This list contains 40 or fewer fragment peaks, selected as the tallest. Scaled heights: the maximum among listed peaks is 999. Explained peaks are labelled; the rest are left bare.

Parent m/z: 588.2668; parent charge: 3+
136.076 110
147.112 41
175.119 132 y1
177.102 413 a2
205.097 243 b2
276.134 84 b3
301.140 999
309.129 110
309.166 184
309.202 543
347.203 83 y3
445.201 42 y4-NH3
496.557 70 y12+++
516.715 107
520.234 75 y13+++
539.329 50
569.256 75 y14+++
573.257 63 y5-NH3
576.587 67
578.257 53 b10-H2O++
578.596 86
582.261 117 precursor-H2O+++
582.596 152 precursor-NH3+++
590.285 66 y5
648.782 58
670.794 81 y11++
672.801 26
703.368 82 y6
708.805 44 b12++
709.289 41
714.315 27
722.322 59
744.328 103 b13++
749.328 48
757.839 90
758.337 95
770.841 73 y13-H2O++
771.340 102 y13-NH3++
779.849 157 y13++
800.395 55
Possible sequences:
1. GFAFVEFSHLQDATR, carrying a calcium ion in place of two protons (+37.947 Da) at an undetermined site (90%)
Protein: RNA-binding protein 10 (RBM10, P98175); Species: Homo sapiens; Observed mass: 1761.779 Da

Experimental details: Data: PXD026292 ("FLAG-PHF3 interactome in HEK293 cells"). Taxonomy: Homo sapiens. Recorded for this sample: strain: HEK293T; material: cells (anti-FLAG immunoprecipitate); time: 48 h after transfection; extract: glycine eluate, trypsin digest. Proteolysis: trypsin. For these measurements the instrument was Q Exactive and fragmentation was done by HCD.